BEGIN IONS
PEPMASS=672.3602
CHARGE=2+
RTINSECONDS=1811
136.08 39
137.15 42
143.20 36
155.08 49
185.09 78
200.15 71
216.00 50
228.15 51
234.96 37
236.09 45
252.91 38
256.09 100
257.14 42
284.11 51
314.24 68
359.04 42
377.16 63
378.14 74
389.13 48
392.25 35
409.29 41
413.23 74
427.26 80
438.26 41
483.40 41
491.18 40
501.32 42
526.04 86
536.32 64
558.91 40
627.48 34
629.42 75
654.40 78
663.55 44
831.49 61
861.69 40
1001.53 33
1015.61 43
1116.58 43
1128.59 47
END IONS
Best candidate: NLDGISHAPNAVK[Label:13C(6)15N(2)] (prob. 85%)
Modified residues: a heavy SILAC label on K13 | Elemental formula: C51[13C]6H94N16[15N]2O19 | Explained intensity: 26% | Backbone bonds with an ion: 5 of 12 | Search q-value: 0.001 | Source protein: Gamma-glutamyl hydrolase (GGH, Q92820) | Observed mass: 1342.706 Da | Order not fixed by the main ion series: N1-L2, G4-I5, S6-A8, P9-V12
Interpreted peaks: y(1)-H2O+ at 137.15; y(1)+ at 155.08; a(2)+ at 200.15; b(2)+ at 228.15; y(10)++ at 501.32; y(5)+ at 536.32; y(11)++ at 558.91; p-H2O++ at 663.55; y(8)+ at 831.49; y(10)+ at 1001.53; y(11)+ at 1116.58

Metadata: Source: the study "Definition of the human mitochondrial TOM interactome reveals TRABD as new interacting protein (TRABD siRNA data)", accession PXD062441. The sample derives from Homo sapiens. Sample conditions: strain: HEK293 Flp-In T-REx; material: whole cell lysate; medium: SILAC DMEM high glucose with 10% dialyzed FBS; time: 72 h after siRNA transfection; silac mix: TRABD siRNA versus non-targeting siRNA. The proteins had been digested by trypsin. The fragmentation method was HCD, and the measurements were made on Orbitrap Ascend. Fragments were measured at unit resolution, so match them within 0.5 m/z.